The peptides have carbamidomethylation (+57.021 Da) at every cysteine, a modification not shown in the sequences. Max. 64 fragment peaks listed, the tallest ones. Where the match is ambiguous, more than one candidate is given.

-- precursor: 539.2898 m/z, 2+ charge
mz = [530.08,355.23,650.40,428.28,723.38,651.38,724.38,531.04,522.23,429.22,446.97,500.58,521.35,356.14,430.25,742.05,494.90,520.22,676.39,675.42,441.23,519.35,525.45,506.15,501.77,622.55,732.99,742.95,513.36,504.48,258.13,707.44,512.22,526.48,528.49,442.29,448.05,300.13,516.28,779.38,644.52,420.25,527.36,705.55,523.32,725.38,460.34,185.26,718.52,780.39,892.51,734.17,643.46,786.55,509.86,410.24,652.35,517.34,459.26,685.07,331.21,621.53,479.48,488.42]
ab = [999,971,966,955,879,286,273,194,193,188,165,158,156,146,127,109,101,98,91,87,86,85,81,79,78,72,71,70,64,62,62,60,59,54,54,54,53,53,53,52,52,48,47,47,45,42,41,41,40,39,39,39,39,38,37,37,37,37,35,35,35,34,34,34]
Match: LGEQPPTPPAA
Assignment confidence: 0.99
Theoretical neutral mass: 1076.5502 Da; Intensity explained: 63%
Labelled peaks: y3 = 258.13; b3 = 300.13; y4 = 355.23; y4 isotope = 356.14; b4-H2O = 410.24; b4 = 428.28; b4 isotope = 429.22; b5 = 525.45; p-H2O 2+ = 530.08; y7 = 650.40; y7 isotope = 651.38; b7 = 723.38; b7 isotope = 724.38

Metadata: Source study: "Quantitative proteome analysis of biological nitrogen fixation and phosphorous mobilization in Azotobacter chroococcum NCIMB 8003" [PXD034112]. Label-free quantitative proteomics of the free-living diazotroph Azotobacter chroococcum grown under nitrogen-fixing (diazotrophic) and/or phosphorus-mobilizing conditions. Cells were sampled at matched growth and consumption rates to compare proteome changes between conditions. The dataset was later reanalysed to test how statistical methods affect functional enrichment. Recorded for this sample: organism: Azotobacter chroococcum; strain: NCIMB 8003; material: cells. The protease here was trypsin. Mass spectrometer Orbitrap Fusion, fragmentation CID. The fragment scans are low resolution (about ±0.5 m/z).